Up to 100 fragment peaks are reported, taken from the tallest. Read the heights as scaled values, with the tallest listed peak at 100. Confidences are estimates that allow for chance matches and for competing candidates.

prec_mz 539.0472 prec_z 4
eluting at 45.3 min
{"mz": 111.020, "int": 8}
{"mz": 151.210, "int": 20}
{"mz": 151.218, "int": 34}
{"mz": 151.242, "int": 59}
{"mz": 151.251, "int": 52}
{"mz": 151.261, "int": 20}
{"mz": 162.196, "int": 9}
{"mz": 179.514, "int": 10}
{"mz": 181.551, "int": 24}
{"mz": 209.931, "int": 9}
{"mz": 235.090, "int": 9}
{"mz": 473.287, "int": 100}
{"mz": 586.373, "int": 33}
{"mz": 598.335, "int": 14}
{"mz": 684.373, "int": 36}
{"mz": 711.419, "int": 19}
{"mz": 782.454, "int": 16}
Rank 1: RLQEALAAKEAADAELGQLR
Certainty: 90%
Alternatives: none close
Modified residues: none; Molecular formula: C91H157N29O31; Theoretical neutral mass: 2152.1600 Da; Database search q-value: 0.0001; Species: Homo sapiens; Observed mass: 2152.160 Da
Peak identities: 473.29: y(4) | 684.37: b(13)²⁺ | 586.37: y(5) | 711.42: b(6) | 782.45: b(7) | 598.34: b(5)

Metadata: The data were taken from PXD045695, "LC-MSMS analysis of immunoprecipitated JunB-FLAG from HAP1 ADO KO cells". This sample is of Homo sapiens origin. Conditions of this sample: strain: HAP1; material: cells; genotype: ADO knockout, transfected with JUNB-FLAG plasmid; health: chronic myelogenous leukemia derived cell line; treatment: non-targeting control siRNA; dose: 25 nM siRNA; medium: IMDM; extract: JUNB-FLAG immunoprecipitation (Flag-Trap), Arg-C digest. Peptides were fragmented with HCD and the spectra were recorded on Orbitrap Eclipse.